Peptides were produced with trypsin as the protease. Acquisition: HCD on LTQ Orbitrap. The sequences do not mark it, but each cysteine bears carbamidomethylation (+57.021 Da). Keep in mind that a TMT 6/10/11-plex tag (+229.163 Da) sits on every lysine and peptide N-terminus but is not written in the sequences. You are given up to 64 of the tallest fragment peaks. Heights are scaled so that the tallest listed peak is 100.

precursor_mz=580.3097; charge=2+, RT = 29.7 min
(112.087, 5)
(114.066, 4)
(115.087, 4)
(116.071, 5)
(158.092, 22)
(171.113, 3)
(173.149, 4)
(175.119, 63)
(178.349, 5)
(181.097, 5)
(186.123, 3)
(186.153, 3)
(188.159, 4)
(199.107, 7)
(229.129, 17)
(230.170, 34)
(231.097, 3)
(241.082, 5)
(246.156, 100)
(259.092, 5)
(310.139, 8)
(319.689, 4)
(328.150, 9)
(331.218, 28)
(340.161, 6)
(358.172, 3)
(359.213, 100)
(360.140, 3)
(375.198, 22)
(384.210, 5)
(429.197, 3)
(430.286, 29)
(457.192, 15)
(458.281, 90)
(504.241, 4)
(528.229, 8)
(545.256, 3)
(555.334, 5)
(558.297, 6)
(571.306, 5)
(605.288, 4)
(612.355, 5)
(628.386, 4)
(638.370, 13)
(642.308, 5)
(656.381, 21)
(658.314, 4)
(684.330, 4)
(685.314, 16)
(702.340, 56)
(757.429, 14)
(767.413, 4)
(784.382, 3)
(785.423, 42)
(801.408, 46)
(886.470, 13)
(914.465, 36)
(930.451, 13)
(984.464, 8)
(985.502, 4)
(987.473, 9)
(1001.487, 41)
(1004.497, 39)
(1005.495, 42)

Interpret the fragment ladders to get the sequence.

The precursor, m/z 580.3097 with charge state 2+, has neutral mass 1158.605 Da.

Series: y; read from: C-terminus; start: water plus a proton (19.018):
y1 175.119: +156.101 = R
y2 246.156: +71.037 = A
y3 375.198: +129.042 = E
y4 504.241: +129.043 = E
y5 605.288: +101.047 = T
y6 702.340: +97.052 = P
y7 801.408: +99.068 = V
Remaining mass between the last y ion and MH+: 358.20 = E with the terminal +229.16

b ions read from the N-terminal end; the starting point is a proton (1.007):
b1 359.213: +358.206 = E with the terminal +229.16
b2 458.281: +99.068 = V
b3 555.334: +97.053 = P
b4 656.381: +101.047 = T
b5 785.423: +129.042 = E
b6 914.465: +129.042 = E
b7 985.502: +71.037 = A
Step from the last b ion to MH+ less water: 156.10 = R

Match: EVPTEEAR, calculated mass 1158.608 Da.

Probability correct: 99%
Peak annotations:
246.156 → y2
359.213 → b1
458.281 → b2
175.119 → y1
702.340 → y6
801.408 → y7
785.423 → b5
914.465 → b6
230.170 → whole tag
430.286 → a2
331.218 → a1
158.092 → y1-NH3
375.198 → y3
656.381 → b4
229.129 → y2-NH3
685.314 → y6-NH3
457.192 → internal PTEE
757.429 → a5
638.370 → b4-H2O
886.470 → a6
328.150 → internal PTE
310.139 → internal PTE-H2O
528.229 → internal PTEEA
199.107 → internal PT
571.306 → precursor-H2O^2
259.092 → internal EE
241.082 → internal EE-H2O
555.334 → b3
181.097 → internal PT-H2O
112.087 → Imm-R-NH3
605.288 → y5
628.386 → a4
985.502 → b7
504.241 → y4
767.413 → b5-H2O
684.330 → y6-H2O
231.097 → internal TE
171.113 → internal PT-CO
784.382 → y7-NH3
358.172 → y3-NH3
360.140 → internal TEE